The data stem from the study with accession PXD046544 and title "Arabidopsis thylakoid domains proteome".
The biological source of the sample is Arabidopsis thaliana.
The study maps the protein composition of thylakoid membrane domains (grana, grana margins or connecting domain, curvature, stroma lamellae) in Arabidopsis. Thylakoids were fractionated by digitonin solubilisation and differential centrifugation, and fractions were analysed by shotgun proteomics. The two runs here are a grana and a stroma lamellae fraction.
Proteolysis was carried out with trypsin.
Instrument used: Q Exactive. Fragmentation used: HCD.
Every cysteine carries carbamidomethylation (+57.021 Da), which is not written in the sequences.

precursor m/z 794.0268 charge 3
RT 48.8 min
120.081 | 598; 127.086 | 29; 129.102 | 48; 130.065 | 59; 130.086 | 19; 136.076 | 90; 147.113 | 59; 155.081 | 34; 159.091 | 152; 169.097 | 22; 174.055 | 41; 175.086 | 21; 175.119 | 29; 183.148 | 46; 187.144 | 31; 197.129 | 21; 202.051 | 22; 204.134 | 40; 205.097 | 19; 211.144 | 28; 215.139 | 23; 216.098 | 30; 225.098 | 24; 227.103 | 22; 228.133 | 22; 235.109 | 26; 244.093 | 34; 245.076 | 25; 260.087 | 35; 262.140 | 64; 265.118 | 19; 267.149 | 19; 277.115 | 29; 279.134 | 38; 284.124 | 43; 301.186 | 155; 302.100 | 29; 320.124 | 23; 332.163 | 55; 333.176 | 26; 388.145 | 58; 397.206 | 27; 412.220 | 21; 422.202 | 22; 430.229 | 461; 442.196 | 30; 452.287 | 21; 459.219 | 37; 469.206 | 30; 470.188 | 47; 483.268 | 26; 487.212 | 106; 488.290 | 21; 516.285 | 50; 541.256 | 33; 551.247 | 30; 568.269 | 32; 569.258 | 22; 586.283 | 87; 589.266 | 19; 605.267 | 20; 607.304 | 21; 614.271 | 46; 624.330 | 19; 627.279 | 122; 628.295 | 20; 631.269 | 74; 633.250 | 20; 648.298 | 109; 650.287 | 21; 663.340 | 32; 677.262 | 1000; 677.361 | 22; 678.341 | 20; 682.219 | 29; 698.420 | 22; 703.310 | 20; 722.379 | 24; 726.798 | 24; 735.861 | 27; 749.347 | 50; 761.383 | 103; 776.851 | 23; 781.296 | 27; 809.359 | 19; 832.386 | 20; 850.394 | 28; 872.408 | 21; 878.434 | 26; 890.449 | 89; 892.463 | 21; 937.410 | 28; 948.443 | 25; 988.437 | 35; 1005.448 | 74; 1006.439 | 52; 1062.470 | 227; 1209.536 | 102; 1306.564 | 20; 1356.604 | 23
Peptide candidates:
1. SGDQVVYTSSFFGDELW[Dioxidation]PADK, fairly confident
Calculated mass: 2379.0543 Da | Precursor mass error: +1.8 ppm | Explained intensity: 54% | Cleavages seen: 16 of 20 | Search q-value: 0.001 | Measured neutral mass: 2379.059 Da
Fragment ions:
- 120.081: immonium F
- 129.102: y1-H2O
- 130.086: y1-NH3
- 136.076: immonium Y
- 147.113: y1
- 159.091: immonium W
- 169.097: int. PA
- 205.097: int. FG
- 216.098: int. DQ-CO
- 228.133: int. QV
- 235.109: int. SF
- 244.093: int. DQ
- 245.076: int. DE
- 260.087: b3
- 262.140: y2
- 265.118: int. YT
- 284.124: int. PAD
- 302.100: int. GDE
- 320.124: int. FGD
- 332.163: int. LW[Dioxidation]
- 333.176: y3
- 388.145: b4
- 412.220: y4-H2O
- 430.229: y4
- 459.219: a5
- 469.206: b5-H2O
- 470.188: b5-NH3
- 487.212: b5
- 568.269: b6-H2O
- 569.258: b6-NH3
- 586.283: b6
- 605.267: y10++
- 631.269: y5-NH3
- 648.298: y5
- 749.347: b7
- 761.383: y6
- 832.386: b8-H2O
- 850.394: b8
- 872.408: y7-H2O
- 988.437: y8-NH3
- 1005.448: y8
- 1006.439: b10-H2O
- 1062.470: y9
- 1209.536: y10
- 1356.604: y11